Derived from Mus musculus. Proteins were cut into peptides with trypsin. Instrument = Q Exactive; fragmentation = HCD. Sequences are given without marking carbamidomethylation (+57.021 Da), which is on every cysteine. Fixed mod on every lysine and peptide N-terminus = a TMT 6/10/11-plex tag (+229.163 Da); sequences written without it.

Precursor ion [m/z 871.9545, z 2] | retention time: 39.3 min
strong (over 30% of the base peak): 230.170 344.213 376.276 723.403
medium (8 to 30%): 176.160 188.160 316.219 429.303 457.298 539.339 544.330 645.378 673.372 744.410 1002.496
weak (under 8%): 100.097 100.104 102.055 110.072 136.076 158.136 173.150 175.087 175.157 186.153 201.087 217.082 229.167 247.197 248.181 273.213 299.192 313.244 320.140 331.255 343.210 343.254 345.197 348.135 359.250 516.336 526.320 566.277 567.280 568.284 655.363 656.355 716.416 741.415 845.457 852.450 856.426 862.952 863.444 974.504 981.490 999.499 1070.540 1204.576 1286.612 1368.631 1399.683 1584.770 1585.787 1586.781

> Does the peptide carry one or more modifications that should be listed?
Yes - oxidation on W8.

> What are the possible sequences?
1. NISEAEEW[+15.9949]YK	90%

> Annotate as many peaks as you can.
* 230.170 = tag ion
* 344.213 = b1
* 376.276 = y1
* 723.403 = y3-18
* 673.372 = b4
* 429.303 = a2
* 457.298 = b2
* 316.219 = a1
* 539.339 = y2
* 544.330 = b3
* 1002.496 = b7
* 744.410 = b5
* 645.378 = a4
* 741.415 = y3
* 1070.540 = y6
* 655.363 = b4-18
* 1286.612 = y8
* 999.499 = y5
* 1204.576 = b8
* 974.504 = a7
* 852.450 = y4-18
* 136.076 = imm Y
* 526.320 = b3-18
* 516.336 = a3
* 716.416 = a5
* 863.444 = precursor-17^2+
* 201.087 = int. EA
* 217.082 = int. SE
* 862.952 = precursor-18^2+
* 359.250 = y1-17
* 856.426 = b6-17
* 102.055 = imm E
* 981.490 = y5-18